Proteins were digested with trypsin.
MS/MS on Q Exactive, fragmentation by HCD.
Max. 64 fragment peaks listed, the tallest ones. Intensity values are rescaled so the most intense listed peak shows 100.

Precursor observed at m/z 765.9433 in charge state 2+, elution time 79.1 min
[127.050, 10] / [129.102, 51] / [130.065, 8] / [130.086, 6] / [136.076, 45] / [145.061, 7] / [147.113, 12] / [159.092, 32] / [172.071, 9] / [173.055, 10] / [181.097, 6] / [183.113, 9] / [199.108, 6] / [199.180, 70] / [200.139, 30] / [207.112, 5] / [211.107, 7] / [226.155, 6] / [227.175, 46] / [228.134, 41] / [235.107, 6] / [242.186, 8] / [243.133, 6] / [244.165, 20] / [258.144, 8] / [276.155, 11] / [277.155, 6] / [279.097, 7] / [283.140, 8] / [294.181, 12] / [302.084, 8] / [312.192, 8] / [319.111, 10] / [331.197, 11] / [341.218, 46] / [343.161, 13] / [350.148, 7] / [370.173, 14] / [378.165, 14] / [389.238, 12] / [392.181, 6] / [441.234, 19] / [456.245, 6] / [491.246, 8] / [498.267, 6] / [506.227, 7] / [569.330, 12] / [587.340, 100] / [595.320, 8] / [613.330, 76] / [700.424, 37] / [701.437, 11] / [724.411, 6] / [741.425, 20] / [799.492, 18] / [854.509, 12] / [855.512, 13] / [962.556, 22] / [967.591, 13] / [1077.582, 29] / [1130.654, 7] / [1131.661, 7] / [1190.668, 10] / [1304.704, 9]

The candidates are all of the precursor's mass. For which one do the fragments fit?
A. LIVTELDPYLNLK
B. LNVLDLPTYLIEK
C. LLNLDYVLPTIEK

Select C (LLNLDYVLPTIEK). Looking at matched b and y ions, we get 3 for A, 4 for B and 13 for C.

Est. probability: 0.99
Labelled peaks: y1 147.113, y2 276.155, y3 389.238, y5 587.340, y6 700.424, y7 799.492, y8 962.556, y9 1077.582, y10 1190.668, y11 1304.704, b2 227.175, b3 341.218, b5 569.330, y1-18 129.102, y1-17 130.086, y2-18 258.144, a2 199.180, internal PT-18 181.097, internal PT 199.108, internal LN-28 200.139, internal LN 228.134, internal IE 243.133, internal DY 279.097, internal LPT-18 294.181, internal LPT 312.192, internal NLD 343.161, internal DYV 378.165, internal LDY 392.181, internal PTIE 441.234, internal LNLD 456.245, internal NLDY 506.227, Imm-Y 136.076